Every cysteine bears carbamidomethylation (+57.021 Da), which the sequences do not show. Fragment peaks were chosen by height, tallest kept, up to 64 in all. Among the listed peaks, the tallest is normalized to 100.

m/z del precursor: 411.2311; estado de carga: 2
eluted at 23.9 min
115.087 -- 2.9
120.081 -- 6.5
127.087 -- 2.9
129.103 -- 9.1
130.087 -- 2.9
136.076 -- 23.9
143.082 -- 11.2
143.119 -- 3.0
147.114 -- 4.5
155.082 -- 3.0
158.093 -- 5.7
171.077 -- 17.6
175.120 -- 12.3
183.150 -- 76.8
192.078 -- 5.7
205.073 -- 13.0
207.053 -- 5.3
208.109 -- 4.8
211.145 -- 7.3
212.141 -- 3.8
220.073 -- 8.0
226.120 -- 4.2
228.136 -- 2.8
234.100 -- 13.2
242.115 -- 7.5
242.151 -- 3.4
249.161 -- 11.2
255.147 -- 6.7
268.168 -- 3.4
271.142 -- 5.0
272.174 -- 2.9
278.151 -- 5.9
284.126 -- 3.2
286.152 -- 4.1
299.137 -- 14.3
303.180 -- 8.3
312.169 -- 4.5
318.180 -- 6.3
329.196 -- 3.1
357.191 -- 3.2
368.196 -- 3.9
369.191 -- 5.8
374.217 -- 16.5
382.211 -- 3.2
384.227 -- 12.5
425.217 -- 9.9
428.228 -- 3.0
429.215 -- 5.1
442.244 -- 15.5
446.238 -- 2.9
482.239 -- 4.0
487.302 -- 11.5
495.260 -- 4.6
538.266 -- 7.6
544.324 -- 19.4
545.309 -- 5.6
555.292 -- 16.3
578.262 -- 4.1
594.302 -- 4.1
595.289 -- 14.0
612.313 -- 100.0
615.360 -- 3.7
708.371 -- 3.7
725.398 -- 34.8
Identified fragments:
mz,ion
147.114,y1
318.180,y3
446.238,y4
545.309,y5
708.371,y6
129.103,y1-H2O
130.087,y1-NH3
428.228,y4-H2O
429.215,y4-NH3
249.161,a2
136.076,immonium Y
Assignment: LYVQGNK
Confidence in the match: strong
Close rivals: none in contention
Mods: none
Chemical formula: C37H60N10O11
Mass error: +4.1 ppm
Intensity explained: 12%
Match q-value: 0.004
Protein: Collagen alpha-5(IV) chain (COL4A5, P29400)
Location: 1490-1496
Organism: Homo sapiens
Cleavage: one end was not made by the enzyme
Order not shown by the fragments: G5-N6

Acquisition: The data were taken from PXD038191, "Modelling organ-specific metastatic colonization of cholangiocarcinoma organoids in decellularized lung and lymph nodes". Taxonomy: Homo sapiens. The sample: material: decellularized lung tissue. The digest was prepared with trypsin. The spectra come from Orbitrap Fusion Lumos, and fragmentation was by HCD.